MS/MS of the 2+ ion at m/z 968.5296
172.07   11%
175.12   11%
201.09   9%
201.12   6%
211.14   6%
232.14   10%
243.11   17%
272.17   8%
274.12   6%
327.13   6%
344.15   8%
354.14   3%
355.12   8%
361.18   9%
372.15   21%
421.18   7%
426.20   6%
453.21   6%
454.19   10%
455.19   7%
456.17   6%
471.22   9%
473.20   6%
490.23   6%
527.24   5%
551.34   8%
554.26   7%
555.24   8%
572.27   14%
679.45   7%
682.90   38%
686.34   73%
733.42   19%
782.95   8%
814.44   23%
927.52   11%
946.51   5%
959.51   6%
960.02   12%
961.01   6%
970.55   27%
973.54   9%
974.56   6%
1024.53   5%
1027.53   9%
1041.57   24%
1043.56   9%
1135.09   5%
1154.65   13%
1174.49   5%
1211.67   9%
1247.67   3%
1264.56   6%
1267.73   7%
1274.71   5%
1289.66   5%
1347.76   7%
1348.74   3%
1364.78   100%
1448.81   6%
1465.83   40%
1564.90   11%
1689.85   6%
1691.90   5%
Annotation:
b2: 172.07
y1: 175.12
int AE: 201.09
int VT: 201.12
int PL: 211.14
y2: 232.14
b3: 243.11
y3-17: 344.15
b4-18: 354.14
b4-17: 355.12
y3: 361.18
b4: 372.15
b5-18: 453.21
b5-17: 454.19
b5: 471.22
y4-17: 473.20
y4: 490.23
b6-18: 554.26
b6-17: 555.24
b6: 572.27
int PLLNLK: 679.45
y12(2+): 682.90
y6: 686.34
y13(2+): 733.42
y14(2+): 782.95
y7: 814.44
y8: 927.52
precursor-17(2+): 960.02
y9-17: 1024.53
y9: 1041.57
y10: 1154.65
y11: 1267.73
b13: 1347.76
y12: 1364.78
y13-17: 1448.81
y13: 1465.83
y14: 1564.90
Peptide: GNAEVTPLLNLKPVEEGR [0.99]
Molecular formula: C84H142N24O28; Calculated mass: 1935.0425 Da; Precursor error: +1.1 ppm; Bonds covered: 16 of 17; Neutral mass: 1935.045 Da

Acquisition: Source organism: Homo sapiens. Sample conditions: strain: K562; treatment: none (nuclear proteome); extract: nuclear extract, FASP digest; method: label-free, SAX fractionation; fraction: SAX pH 11. Fragment ions were generated by HCD.